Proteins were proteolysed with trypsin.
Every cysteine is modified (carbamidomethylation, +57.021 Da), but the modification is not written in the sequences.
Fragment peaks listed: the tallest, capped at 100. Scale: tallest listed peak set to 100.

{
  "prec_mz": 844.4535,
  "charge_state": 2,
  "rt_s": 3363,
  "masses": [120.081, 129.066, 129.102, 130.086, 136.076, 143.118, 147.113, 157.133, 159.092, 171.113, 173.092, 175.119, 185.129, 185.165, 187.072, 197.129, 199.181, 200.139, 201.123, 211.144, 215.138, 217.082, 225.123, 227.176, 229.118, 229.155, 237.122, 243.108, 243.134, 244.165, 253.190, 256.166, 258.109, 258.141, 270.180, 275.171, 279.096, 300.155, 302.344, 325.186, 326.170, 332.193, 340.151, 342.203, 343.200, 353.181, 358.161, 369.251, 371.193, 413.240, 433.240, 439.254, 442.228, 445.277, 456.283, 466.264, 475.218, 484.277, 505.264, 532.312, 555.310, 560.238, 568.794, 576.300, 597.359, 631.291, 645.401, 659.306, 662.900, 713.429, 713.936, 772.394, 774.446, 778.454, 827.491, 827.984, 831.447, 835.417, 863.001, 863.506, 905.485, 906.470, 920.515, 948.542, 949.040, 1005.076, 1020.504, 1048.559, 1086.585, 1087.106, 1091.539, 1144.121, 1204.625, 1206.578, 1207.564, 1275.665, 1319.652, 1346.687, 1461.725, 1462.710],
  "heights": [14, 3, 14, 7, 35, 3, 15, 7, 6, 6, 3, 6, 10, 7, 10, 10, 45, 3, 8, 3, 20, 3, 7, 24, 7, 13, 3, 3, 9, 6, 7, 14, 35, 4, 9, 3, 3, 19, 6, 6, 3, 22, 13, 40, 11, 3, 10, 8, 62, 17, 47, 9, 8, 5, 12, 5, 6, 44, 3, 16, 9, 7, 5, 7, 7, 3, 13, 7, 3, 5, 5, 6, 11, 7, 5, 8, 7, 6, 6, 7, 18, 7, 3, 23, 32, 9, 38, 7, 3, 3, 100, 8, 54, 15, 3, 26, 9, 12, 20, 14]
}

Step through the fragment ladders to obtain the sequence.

A neutral mass of 1686.892 Da follows from the precursor at m/z 844.4535 with charge 2+.

y ions: C-terminus first, starting mass water plus a proton (19.018):
y1 147.113: +128.095 = K
y2 275.171: +128.058 = Q
y3 332.193: +57.022 = G
y4 433.240: +101.047 = T
y5 532.312: +99.072 = V
y ion 905.485: +373.173 = residues not identified by this step
y ion 1020.504: +115.019 = D
y ion 1091.539: +71.035 = A
y ion 1204.625: +113.086 = L/I
y ion 1275.665: +71.040 = A
y ion 1346.687: +71.022 = A
y ion 1461.725: +115.038 = D
What is left from the last y ion to MH+: 226.17 = maybe L/I + L/I

Stepping through the b ions from the N-terminus, beginning from a proton (1.007):
b2 227.176: +226.169 = maybe L/I + L/I
b3 342.203: +115.027 = D
b4 413.240: +71.037 = A
b5 484.277: +71.037 = A
b6 597.359: +113.082 = L/I

So far the sequence reads [226.169]DAALAD[373.173]VTGQK, with masses in place of the unread parts. I and L are not distinguished.

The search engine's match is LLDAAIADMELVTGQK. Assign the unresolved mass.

The gap of 226.169 is LL, calculated 226.168.
The gap of 373.173 is MEL, calculated 373.167.
Its calculated mass is 1686.886 Da, and the precursor gives 1686.892.

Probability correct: 0.99
Ion assignments:
m/z 129.102: y1-H2O
m/z 130.086: y1-NH3
m/z 147.113: y1
m/z 157.133: AI-CO internal
m/z 185.129: AI internal
m/z 187.072: DA internal
m/z 199.181: a2
m/z 201.123: VT internal
m/z 215.138: EL-CO internal
m/z 225.123: EL-H2O internal
m/z 227.176: b2
m/z 229.118: LD internal
m/z 243.134: EL internal
m/z 256.166: AAI internal
m/z 258.109: DAA internal
m/z 275.171: y2
m/z 300.155: LDA internal
m/z 332.193: y3
m/z 342.203: b3
m/z 371.193: LDAA internal
m/z 413.240: b4
m/z 433.240: y4
m/z 456.283: a5
m/z 466.264: b5-H2O
m/z 484.277: b5
m/z 532.312: y5
m/z 597.359: b6
m/z 905.485: y8
m/z 1020.504: y9
m/z 1091.539: y10
m/z 1204.625: y11
m/z 1275.665: y12
m/z 1346.687: y13
m/z 1461.725: y14